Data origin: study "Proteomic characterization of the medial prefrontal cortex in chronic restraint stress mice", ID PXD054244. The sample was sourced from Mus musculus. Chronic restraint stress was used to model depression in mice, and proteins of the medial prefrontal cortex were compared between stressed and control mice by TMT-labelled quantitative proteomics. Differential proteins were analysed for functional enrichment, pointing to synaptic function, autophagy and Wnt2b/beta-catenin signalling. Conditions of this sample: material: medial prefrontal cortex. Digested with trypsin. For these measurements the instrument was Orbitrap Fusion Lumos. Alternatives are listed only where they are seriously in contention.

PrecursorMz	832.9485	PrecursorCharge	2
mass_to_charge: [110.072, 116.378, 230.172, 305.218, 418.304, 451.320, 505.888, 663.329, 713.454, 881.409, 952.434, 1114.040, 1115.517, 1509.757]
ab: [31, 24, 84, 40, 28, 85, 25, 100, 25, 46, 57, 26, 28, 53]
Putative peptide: (+304.21)-NEDMSAYVK(+304.21)
ID confidence: 0.99
Modified residues: a TMTpro tag on the N-terminus and a TMTpro tag on K9; Molecular formula: C60[13C]14H119N13[15N]4O23S; Calculated monoisotopic mass: 1663.8737 Da; Precursor mass error: +5.3 ppm; Matched intensity: 59%; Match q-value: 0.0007; Precursor neutral mass: 1663.882 Da; Order not shown by the fragments: N1-D3, M4-S5
Ion assignments:
- cleaved tag, 305.22
- y1, 451.32
- b3, 663.33
- y3, 713.45
- b5, 881.41
- b6, 952.43
- b7, 1115.52